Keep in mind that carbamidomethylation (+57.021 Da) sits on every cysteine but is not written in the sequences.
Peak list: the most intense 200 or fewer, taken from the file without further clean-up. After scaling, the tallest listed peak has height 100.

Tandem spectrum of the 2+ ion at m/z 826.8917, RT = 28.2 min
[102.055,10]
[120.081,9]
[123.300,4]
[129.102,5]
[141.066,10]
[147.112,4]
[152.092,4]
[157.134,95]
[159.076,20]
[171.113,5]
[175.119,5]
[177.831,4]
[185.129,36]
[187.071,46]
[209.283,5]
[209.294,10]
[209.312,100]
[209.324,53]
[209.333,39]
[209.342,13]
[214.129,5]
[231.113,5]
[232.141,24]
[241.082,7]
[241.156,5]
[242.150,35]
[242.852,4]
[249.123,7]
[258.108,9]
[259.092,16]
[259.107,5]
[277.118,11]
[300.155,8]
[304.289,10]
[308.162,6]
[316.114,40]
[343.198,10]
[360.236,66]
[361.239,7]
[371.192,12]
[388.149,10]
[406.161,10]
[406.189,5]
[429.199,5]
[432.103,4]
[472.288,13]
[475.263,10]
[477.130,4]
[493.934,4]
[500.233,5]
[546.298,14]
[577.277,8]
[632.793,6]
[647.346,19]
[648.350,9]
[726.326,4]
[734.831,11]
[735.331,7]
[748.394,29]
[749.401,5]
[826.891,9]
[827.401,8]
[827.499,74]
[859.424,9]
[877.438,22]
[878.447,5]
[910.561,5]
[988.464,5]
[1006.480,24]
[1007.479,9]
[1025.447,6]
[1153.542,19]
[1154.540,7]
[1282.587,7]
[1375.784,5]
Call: ALGEEFEETTADGRK
Reliability: near certain, 99%
Mods: none
Elemental formula: C69H109N19O28
Monoisotopic mass: 1651.7689 Da
Backbone bonds with an ion: 12 of 14
Observed mass: 1651.769 Da
Order not fixed by the main ion series: A1-L2, G13-R14
Identified fragments: 157.13 a2; 360.24 y3; 187.07 int GE; 316.11 int GEE; 185.13 b2; 242.15 b3; 748.39 y7; 1006.48 y9; 877.44 y8; 159.08 int GE-CO; 1153.54 y10; 647.35 y6; 259.09 int EE; 546.30 y5; 371.19 b4; 734.83 y13²⁺; 277.12 int EF; 343.20 a4; 102.06 Imm-E; 475.26 y4; 388.15 int EEF-H2O; 406.16 int EEF; 648.35 y6 iso1; 826.89 prec²⁺; 859.42 y8-H2O; 1007.48 y9 iso1; 120.08 Imm-F; 577.28 y10²⁺; 300.16 int LGE; 735.33 y13²⁺ iso1; 1282.59 y11; 241.08 int EE-H2O; 249.12 int EF-CO; 1154.54 y10 iso1; 361.24 y3 iso1; 632.79 y11-H2O²⁺; 259.11 int EF-H2O; 429.20 int LGEE; 878.45 y8 iso1; 749.40 y7 iso1; 500.23 b5; 988.46 y9-H2O; 214.13 int GR; 171.11 int LG; 129.10 y1-H2O; 147.11 y1

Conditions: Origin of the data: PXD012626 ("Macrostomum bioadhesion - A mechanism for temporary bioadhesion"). The sample comes from Macrostomum lignano. Conditions of this sample: strain: DV1. The proteins were cleaved with trypsin. Fragmentation: HCD; instrument: Q Exactive.